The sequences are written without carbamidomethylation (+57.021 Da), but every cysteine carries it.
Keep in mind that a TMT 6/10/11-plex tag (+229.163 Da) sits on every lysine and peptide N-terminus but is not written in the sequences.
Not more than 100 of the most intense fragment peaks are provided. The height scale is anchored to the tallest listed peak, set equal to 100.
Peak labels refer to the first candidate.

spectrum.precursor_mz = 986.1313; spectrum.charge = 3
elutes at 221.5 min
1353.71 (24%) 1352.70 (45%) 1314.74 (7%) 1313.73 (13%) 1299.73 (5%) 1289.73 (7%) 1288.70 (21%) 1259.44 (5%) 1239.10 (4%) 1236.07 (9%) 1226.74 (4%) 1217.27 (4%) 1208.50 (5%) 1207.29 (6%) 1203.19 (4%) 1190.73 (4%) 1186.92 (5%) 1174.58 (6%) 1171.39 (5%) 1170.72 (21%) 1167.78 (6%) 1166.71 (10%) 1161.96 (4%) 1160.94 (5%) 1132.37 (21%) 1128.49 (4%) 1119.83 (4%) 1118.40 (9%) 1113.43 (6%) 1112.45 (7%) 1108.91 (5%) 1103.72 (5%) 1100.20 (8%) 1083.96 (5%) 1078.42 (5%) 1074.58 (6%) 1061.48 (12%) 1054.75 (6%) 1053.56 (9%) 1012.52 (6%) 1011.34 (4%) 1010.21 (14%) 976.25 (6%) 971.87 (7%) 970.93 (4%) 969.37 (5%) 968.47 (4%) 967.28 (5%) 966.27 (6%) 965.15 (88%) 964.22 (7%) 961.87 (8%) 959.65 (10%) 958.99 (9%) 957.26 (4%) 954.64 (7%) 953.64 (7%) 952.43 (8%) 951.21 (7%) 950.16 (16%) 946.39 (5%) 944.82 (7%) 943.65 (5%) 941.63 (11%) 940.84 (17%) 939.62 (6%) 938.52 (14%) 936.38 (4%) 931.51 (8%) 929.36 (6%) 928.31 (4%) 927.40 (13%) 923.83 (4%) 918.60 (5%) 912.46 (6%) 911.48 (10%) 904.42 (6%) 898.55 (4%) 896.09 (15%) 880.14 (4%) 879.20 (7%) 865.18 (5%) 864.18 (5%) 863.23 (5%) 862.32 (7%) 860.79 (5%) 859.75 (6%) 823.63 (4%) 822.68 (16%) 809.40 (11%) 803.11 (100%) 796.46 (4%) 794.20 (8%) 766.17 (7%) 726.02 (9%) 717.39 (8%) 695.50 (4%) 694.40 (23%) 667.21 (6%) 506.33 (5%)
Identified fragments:
* 694.40 = y4
* 695.50 = y4 13C
* 717.39 = b4
* 726.02 = y10(2+)
* 803.11 = y12(2+)
* 809.40 = y5
* 822.68 = b12(2+)
* 896.09 = b13(2+)
* 938.52 = y6
* 939.62 = y6 13C
* 952.43 = b14(2+)
* 1010.21 = b15(2+)
* 1053.56 = y7
* 1054.75 = y7 13C
* 1132.37 = b17(2+)
* 1166.71 = y8
* 1167.78 = y8 13C
* 1313.73 = y9
* 1314.74 = y9 13C
* 1352.70 = b9
* 1353.71 = b9 13C
Top candidate: EFPNPEM[Oxidation]FDPGHFLDEN[Deamidated]GNFK
Certainty: 0.95
Elemental formula: C129[13C]8H192N28[15N]2O41S | Theoretical neutral mass: 2955.3791 Da | Intensity explained: 38% | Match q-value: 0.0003 | Residues whose order the peaks leave open: E1-N4, P5-D9, P10-G11, G18-K21

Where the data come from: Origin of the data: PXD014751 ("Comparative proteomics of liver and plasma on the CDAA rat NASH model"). Organism(s): Rattus norvegicus. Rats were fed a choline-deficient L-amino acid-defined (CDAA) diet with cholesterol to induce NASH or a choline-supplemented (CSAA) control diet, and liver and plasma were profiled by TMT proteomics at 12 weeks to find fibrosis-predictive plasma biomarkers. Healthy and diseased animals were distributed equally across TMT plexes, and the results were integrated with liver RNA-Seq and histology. The enzyme used for digestion was trypsin. Instrument used: Orbitrap Fusion Lumos. Fragmentation used: CID. Fragment tolerance: 0.5 m/z.